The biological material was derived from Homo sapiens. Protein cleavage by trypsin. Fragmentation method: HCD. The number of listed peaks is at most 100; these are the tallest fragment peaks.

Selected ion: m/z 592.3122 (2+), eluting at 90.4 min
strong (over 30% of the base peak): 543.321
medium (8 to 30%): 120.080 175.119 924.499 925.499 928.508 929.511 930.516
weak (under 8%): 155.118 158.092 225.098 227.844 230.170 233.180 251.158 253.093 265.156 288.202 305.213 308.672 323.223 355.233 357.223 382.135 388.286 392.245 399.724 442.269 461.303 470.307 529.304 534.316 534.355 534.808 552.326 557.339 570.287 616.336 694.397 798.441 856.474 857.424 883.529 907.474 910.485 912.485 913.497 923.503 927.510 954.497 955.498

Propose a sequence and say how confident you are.
(tmtpro)-SHSLS(ph)IR
P(correct): 0.99

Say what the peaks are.
543.321 precursor-H3PO4^2, 175.119 y1, 305.213 tag ion, 288.202 y2, 798.441 b5-H3PO4, 225.098 internal HS, 392.245 b1, 158.092 y1-NH3, 529.304 b2, 557.339 y5-H3PO4, 694.397 y6-H3PO4, 399.724 b5-H3PO4^2, 616.336 b3, 357.223 y3-H3PO4, 470.307 y4-H3PO4

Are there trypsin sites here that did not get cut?
Count: 0.